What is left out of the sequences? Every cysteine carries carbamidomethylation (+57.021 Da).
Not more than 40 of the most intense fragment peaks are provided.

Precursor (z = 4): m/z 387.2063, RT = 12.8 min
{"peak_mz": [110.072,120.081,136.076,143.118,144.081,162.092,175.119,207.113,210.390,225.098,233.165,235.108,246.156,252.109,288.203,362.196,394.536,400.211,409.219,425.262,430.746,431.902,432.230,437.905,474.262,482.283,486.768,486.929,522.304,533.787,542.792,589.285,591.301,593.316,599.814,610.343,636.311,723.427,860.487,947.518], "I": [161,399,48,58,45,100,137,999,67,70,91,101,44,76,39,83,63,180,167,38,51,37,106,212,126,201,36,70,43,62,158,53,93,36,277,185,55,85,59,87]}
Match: SFINHSHLQGHLR
Certainty: near certain, 99%
PTMs: none
Formula: C68H104N24O18
Calculated monoisotopic mass: 1544.7960 Da
Cleavages seen: 12 of 12
Protein: Zinc finger protein 266 (ZNF266, Q14584)
Location: 164-176
Taxon: Homo sapiens
Residues the ladder does not order: none
Assigned peaks:
110.072  H immonium
120.081  F immonium
175.119  y1+
207.113  a2+
225.098  int. HS
235.108  b2+
252.109  int. NH
288.203  y2+
362.196  y9+++
400.211  y10+++
425.262  y3+
430.746  y7++
437.905  y11+++
474.262  y8++
482.283  y4+
486.929  y12+++
533.787  y9-H2O++
542.792  y9++
591.301  y10-NH3++
593.316  y5-NH3+
599.814  y10++
610.343  y5+
723.427  y6+
860.487  y7+
947.518  y8+

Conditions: Organism of origin: Homo sapiens. Experimental condition: strain: U2OS; material: cells; method: Q Exactive HF; fraction: F6. The proteins were cleaved with trypsin. For these spectra the fragmentation method was HCD.